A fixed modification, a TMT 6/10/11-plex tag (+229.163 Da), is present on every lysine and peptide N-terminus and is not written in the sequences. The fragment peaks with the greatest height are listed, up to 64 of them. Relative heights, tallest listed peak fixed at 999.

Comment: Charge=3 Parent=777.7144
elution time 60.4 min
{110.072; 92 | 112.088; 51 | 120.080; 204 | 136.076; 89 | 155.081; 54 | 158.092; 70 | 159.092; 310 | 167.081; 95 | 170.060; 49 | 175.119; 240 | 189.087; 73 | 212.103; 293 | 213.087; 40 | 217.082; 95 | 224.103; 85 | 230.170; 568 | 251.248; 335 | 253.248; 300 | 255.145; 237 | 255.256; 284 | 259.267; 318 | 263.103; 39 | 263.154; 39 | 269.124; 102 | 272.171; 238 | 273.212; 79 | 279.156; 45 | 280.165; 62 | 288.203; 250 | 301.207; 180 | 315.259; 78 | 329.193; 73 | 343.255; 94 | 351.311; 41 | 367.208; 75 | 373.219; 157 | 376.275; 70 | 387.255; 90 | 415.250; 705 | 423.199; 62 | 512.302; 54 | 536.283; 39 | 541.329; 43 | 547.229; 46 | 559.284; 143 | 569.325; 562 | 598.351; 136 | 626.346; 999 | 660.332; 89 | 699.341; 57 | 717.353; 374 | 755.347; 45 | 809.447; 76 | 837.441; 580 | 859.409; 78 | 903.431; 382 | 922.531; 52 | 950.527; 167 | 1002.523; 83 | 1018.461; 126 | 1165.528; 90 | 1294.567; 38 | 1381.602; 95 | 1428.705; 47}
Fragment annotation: {"175.12": "y1", "272.17": "y2", "373.22": "y3", "559.28": "y5", "660.33": "y6", "717.35": "y7", "903.43": "y8", "1018.46": "y9", "1165.53": "y10", "1294.57": "y11", "1381.60": "y12", "301.21": "b1", "415.25": "b2", "512.30": "b3", "569.33": "b4", "626.35": "b5", "837.44": "b7", "950.53": "b8", "1428.71": "b12", "158.09": "y1-NH3", "255.15": "y2-NH3", "699.34": "y7-H2O", "273.21": "a1", "387.26": "a2", "541.33": "a4", "598.35": "a5", "809.45": "a7", "922.53": "a8", "155.08": "int. PG", "189.09": "int. SE-CO", "212.10": "int. NP", "217.08": "int. SE", "263.10": "int. FD", "269.12": "int. NPG", "423.20": "int. PGGPN", "536.28": "int. PGGPNI", "112.09": "imm(R-NH3)", "120.08": "imm(F)", "159.09": "imm(W)", "230.17": "intact tag"}
Candidate sequences: {"ANPGGPNISEFDWGTGETPR": 0.99}
Modifications: only the fixed ones | Elemental formula: C99[13C]4H152N27[15N]O34 | Calculated monoisotopic mass: 2330.1130 Da | Error: +3.6 ppm | Intensity explained: 74% | Source protein: MBD domain-containing protein (KIW84_041313, A0A9D4X7X2) | Protein's organism: Pisum sativum | Order not fixed by the main ion series: P6-N7, G16-E17

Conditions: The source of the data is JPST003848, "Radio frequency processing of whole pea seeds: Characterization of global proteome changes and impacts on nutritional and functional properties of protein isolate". Organism of origin: Lathyrus oleraceus subsp. oleraceus. The protease here was trypsin. Acquired on Q Exactive.